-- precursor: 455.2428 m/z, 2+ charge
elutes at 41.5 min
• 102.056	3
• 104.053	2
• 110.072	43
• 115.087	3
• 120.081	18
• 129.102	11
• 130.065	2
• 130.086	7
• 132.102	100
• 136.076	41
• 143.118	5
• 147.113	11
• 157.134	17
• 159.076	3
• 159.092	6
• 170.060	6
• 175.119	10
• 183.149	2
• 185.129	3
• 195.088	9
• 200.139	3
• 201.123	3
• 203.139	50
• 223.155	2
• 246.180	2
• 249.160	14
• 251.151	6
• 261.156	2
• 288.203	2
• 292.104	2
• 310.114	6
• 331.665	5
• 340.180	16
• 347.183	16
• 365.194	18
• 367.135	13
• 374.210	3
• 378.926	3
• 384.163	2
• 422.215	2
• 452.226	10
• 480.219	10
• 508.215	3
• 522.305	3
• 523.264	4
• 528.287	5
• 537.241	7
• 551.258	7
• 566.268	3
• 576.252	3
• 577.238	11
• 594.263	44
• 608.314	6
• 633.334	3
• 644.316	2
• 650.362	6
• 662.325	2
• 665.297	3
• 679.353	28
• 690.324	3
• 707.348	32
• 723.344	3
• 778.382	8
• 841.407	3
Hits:
* NLHGDGLAI	50%
* NLHGDGIAL	50%
These differ only by I and L, which have the same mass.
Measured neutral mass: 908.471 Da
Peak labels for the first candidate: y1 = 132.102, y2 = 203.139, b6 = 594.263, imm(H) = 110.072, b7 = 707.348, a7 = 679.353, b3 = 365.194, b3-H2O = 347.183, int. HGDG = 367.135, b6-NH3 = 577.238, int. HG = 195.088, b8 = 778.382, b5 = 537.241, int. HGD = 310.114, int. LH = 251.151, b7-NH3 = 690.324, y2-H2O = 185.129, a2 = 200.139, a6 = 566.268, b6-H2O = 576.252, int. LH-CO = 223.155, b4 = 422.215

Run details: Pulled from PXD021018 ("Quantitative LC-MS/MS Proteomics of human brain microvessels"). Sample organism: Homo sapiens. The sample: material: brain microvessels; extract: tryptic peptides (FASP). The protease used was trypsin. Acquisition details: instrument Q Exactive HF, fragmentation HCD.